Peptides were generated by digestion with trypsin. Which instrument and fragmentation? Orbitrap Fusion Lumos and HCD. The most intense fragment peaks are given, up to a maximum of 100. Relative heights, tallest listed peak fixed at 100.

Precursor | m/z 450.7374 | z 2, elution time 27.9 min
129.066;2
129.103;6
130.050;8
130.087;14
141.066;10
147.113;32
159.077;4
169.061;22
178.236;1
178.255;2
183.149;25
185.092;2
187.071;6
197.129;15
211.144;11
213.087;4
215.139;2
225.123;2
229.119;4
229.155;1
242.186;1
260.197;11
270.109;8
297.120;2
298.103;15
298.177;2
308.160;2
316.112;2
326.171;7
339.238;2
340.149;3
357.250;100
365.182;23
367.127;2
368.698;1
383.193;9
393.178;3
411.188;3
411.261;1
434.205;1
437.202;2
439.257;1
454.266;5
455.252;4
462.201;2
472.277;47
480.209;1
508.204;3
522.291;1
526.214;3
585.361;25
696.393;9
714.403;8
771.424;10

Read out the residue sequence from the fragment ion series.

Precursor record: m/z 450.7374 | charge 2+ | neutral mass 899.460 Da.

For the y series, read from the C-terminus and start from water plus a proton (19.018):
y1 147.113: +128.095 = K
y2 260.197: +113.084 = L/I
y3 357.250: +97.053 = P
y4 472.277: +115.027 = D
y5 585.361: +113.084 = L/I
y6 714.403: +129.042 = E
y7 771.424: +57.021 = G
Subtract the last y ion from the whole peptide (MH+): 129.04 = E

b ladder as read from the N-terminus, with a proton (1.007) as the base:
b(n) 187.071: +186.064 = a mass that would fit W, or A + D, or E + G
b(n) 316.112: +129.041 = E

The peptide matched here is EGEIDPIK; its mass is calculated as 899.460 Da. The steps do not tell L from I, so the letters chosen there are not shown by the ladders.

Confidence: 0.99
Labelled peaks:
| m/z | ion |
|---|---|
| 129.10 | y1-18 |
| 130.09 | y1-17 |
| 147.11 | y1 |
| 159.08 | a2 |
| 169.06 | b2-18 |
| 183.15 | PI-28 internal |
| 185.09 | DP-28 internal |
| 187.07 | b2 |
| 211.14 | PI internal |
| 213.09 | DP internal |
| 229.12 | ID internal |
| 242.19 | y2-18 |
| 260.20 | y2 |
| 298.10 | b3-18 |
| 316.11 | b3 |
| 326.17 | IDP internal |
| 339.24 | y3-18 |
| 357.25 | y3 |
| 411.19 | b4-18 |
| 439.26 | IDPI internal |
| 454.27 | y4-18 |
| 455.25 | y4-17 |
| 472.28 | y4 |
| 526.21 | b5-18 |
| 585.36 | y5 |
| 696.39 | y6-18 |
| 714.40 | y6 |
| 771.42 | y7 |